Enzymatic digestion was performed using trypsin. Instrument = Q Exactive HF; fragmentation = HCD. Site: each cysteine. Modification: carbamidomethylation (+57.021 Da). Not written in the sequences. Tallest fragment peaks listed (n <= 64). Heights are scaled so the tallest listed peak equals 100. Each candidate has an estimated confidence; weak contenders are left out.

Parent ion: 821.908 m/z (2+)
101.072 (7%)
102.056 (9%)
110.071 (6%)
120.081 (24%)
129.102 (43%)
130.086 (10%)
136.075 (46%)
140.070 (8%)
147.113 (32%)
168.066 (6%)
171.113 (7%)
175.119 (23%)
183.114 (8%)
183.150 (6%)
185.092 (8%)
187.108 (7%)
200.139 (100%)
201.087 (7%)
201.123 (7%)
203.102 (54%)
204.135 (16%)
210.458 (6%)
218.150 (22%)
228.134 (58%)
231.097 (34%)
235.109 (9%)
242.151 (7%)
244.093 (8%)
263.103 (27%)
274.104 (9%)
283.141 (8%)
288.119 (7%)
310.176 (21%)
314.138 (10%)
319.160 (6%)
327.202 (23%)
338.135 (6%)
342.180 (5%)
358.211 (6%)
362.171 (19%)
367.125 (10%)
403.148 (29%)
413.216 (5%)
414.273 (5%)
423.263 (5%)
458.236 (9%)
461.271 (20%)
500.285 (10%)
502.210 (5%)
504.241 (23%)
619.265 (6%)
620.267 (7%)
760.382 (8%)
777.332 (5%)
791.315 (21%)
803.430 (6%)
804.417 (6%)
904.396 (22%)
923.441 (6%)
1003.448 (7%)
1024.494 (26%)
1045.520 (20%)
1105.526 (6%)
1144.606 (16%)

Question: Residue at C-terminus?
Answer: Residue: lysine (K).

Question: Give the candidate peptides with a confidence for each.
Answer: NIVANQVLGDDGNDAK - high

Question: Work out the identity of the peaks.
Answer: [(200.139, "a2"), (228.134, "b2"), (129.102, "y1-H2O"), (147.113, "y1"), (504.241, "y5"), (327.202, "b3"), (218.150, "y2"), (904.396, "y9"), (310.176, "b3-NH3"), (791.315, "y8"), (130.086, "y1-NH3"), (201.123, "y2-NH3"), (101.072, "Q immonium"), (619.265, "y6"), (413.216, "internal VANQ")]

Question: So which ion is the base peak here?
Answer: The ion a2 accounts for m/z 200.139: the first 2 residues (NI), charge 1+, minus CO.